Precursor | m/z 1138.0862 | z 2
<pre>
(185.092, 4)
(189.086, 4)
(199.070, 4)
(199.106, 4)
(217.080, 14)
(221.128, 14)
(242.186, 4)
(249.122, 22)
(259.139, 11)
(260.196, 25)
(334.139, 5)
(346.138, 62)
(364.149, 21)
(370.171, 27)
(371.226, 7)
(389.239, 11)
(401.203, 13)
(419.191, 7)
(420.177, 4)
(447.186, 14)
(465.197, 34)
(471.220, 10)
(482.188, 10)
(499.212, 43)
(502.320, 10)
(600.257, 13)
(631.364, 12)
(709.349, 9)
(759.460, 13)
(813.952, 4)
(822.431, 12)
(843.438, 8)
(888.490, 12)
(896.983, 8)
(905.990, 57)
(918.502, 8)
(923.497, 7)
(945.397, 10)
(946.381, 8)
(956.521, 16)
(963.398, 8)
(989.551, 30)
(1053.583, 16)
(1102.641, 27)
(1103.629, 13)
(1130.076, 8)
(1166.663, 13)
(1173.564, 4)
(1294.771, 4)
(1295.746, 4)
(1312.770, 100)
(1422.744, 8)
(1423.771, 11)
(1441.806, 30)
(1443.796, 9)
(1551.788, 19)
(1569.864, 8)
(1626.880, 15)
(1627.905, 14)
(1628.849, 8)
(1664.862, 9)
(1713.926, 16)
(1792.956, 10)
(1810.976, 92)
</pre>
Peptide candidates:
- DTFTPSGQEPILTEKELELK: 0.99
Modifications: none; Theoretical neutral mass: 2274.1631 Da; Neutral mass: 2274.158 Da; Residues whose order the peaks leave open: D1-T2, P10-I11, L19-K20
Fragment matches:
185.09  internal PS
189.09  a2
199.07  b2-18
199.11  internal TP
217.08  b2
221.13  internal TF-28
242.19  y2-18
249.12  internal TF
260.20  y2
346.14  b3-18
364.15  b3
370.17  internal PSGQ
371.23  y3-18
389.24  y3
447.19  b4-18
465.20  b4
499.21  internal PSGQE
502.32  y4
631.36  y5
759.46  y6
813.95  y14^2
888.49  y7
896.98  y16-18^2
905.99  y16^2
945.40  b9-18
946.38  b9-17
956.52  y17^2
963.40  b9
989.55  y8
1102.64  y9
1294.77  y11-18
1295.75  y11-17
1312.77  y11
1441.81  y12
1569.86  y13
1626.88  y14
1713.93  y15
1792.96  y16-18
1810.98  y16

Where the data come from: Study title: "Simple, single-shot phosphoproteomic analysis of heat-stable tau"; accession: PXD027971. The study's record names Macaca mulatta and Rattus norvegicus. The protein sample was treated with trypsin for digestion. The experiment used Q Exactive as its mass spectrometer.